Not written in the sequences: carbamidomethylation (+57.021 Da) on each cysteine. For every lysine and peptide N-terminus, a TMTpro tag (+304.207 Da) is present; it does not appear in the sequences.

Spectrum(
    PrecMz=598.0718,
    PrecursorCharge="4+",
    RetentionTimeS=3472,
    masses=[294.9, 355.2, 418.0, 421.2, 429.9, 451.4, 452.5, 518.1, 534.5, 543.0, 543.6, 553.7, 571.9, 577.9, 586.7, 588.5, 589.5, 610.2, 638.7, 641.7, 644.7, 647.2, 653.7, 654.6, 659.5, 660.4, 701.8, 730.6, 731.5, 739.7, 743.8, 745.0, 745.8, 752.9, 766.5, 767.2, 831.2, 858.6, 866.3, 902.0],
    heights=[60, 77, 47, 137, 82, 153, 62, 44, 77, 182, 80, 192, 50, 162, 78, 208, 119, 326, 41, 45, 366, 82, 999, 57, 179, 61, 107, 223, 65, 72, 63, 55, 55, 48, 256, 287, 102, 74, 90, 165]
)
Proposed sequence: RFPEAEALSPEQAAHYLR (almost certain, 99%)
PTMs: only the fixed ones
Chemical formula: C101[13C]7H166N28[15N]2O31
Theoretical neutral mass: 2388.2511 Da
Precursor mass error: +2.9 ppm
Explained intensity: 73%
Bond coverage: 10 of 17
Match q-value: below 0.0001
Source protein: DNA excision repair protein ERCC-6-like (ERCC6L, Q2NKX8)
Position in protein: 6-23
Species: Homo sapiens
Precursor neutral mass: 2388.258 Da
Residues the ladder does not order: R1-E4, A5-E6, P10-E11, Y16-R18
Fragment ions:
mz,ion
294.9,y4^2
418.0,b4^2
429.9,y7^2
451.4,y3
452.5,y3 13C
518.1,b6^2
543.0,y9^2
553.7,b7^2
586.7,y10^2
588.5,y4
610.2,b8^2
644.7,b9-18^2
647.2,b15^3
653.7,b9^2
659.5,y5
660.4,y5 13C
701.8,b16^3 or b10^2
730.6,y6
731.5,y6 13C
766.5,b11^2
858.6,y7
866.3,b13^2
902.0,b14^2

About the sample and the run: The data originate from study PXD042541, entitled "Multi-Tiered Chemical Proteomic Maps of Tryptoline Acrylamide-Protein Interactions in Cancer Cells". This one is from Homo sapiens. Sample details: strain: Ramos; material: cells. The proteins underwent trypsin digestion. Acquired with CID fragmentation. The fragment scans are low resolution (about ±0.5 m/z).